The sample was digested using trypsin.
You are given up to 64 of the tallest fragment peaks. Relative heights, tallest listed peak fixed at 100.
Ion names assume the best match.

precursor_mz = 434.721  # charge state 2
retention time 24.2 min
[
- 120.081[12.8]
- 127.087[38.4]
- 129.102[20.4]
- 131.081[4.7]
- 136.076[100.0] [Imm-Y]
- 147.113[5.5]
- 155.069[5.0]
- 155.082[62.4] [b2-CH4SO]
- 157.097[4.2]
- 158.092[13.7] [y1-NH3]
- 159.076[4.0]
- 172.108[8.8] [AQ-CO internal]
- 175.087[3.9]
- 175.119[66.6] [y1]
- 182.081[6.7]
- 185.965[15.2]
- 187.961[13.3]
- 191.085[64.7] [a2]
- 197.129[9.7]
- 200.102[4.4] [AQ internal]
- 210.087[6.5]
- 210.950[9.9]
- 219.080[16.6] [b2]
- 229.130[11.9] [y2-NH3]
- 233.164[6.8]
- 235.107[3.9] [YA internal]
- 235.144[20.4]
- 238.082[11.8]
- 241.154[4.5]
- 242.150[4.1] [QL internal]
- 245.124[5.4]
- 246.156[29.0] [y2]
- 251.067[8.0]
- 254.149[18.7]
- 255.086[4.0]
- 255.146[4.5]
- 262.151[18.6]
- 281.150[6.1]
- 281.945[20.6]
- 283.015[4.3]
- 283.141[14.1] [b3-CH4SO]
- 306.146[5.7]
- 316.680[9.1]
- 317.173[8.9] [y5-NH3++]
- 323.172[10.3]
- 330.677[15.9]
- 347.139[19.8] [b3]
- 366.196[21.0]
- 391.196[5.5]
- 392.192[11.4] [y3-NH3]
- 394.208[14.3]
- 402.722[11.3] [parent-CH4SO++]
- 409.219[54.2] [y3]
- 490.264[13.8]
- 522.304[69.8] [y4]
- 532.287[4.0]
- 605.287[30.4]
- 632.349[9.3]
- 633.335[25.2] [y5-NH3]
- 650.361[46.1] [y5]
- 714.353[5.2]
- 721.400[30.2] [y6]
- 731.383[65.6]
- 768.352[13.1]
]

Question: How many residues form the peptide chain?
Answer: Number of residues: 7.

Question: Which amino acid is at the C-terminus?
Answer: The residue is arginine (R).

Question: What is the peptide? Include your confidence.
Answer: M(ox)AQLYAR (confidence 99%)

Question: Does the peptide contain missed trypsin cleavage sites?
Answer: Count: 0.